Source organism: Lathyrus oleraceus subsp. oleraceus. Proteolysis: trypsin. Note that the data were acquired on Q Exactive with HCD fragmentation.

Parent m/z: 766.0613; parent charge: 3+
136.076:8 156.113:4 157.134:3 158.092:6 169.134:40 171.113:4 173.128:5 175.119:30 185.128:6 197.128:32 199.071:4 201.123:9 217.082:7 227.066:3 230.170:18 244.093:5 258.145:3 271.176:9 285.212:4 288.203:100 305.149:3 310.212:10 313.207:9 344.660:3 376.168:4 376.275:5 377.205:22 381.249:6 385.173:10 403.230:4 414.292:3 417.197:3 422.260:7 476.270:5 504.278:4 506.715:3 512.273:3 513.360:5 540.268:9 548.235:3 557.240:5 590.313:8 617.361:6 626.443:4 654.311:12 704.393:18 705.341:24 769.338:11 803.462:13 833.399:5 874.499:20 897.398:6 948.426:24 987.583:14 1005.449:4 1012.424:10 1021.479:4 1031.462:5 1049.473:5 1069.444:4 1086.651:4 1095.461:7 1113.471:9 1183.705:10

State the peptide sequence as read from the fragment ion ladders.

The precursor at m/z 766.0613 with charge 3+ has a neutral mass of 2295.162 Da.

Take water plus a proton (19.018) as the start and read the y series from the C-terminus:
y1 175.119: +156.101 = R
y2 288.203: +113.084 = L/I
y3 403.230: +115.027 = D
y4 504.278: +101.048 = T
y5 617.361: +113.083 = L/I
y6 704.393: +87.032 = S
y7 803.462: +99.069 = V
y8 874.499: +71.037 = A
y9 987.583: +113.084 = L/I
y10 1086.651: +99.068 = V
y11 1183.705: +97.054 = P
From the final y ion to the full peptide (MH+): 1112.46 = an unread stretch

b series from the N-terminal end, starting value H+ (1.007):
b1 377.205: +376.198 = M(+15.99) with the terminal +229.16
b2 540.268: +163.063 = Y
b3 654.311: +114.043 = N
b4 769.338: +115.027 = D
b5 897.398: +128.060 = Q
b6 1012.424: +115.026 = D
b7 1113.471: +101.047 = T

It matches (+229.16)-M(+15.99)YNDQDTPVIAVSLTDIR, which is 2295.162 Da by calculation. Caveat: nothing in these steps tells L from I.

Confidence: very strong
Interpreted peaks: 288.20: y2+ | 169.13: int(PV-CO) | 197.13: int(PV) | 175.12: y1+ | 705.34: b4-CH4SO+ | 948.43: b6-CH4SO+ | 377.21: b1+ | 874.50: y8+ | 704.39: y6+ | 230.17: tag ion | 987.58: y9+ | 803.46: y7+ | 654.31: b3+ | 769.34: b4+ | 1183.71: y11+ | 310.21: int(PVI) | 1012.42: b6+ | 540.27: b2+ | 1113.47: b7+ | 201.12: int(SL) | 271.18: y2-NH3+ | 590.31: b3-CH4SO+ | 136.08: Imm-Y | 217.08: int(DT) | 1095.46: b7-H2O+ | 897.40: b5+ | 185.13: int(IA) | 158.09: y1-NH3+ | 381.25: int(PVIA) | 617.36: y5+ | 173.13: int(SL-CO) | 1049.47: b7-CH4SO+ | 833.40: b5-CH4SO+ | 244.09: int(DQ) | 476.27: b2-CH4SO+ | 1086.65: y10+ | 171.11: int(AV) | 504.28: y4+ | 403.23: y3+ | 199.07: int(DT-H2O) | 157.13: int(IA-CO) | 512.27: a2+ | 417.20: int(SLTD) | 258.15: int(AVS)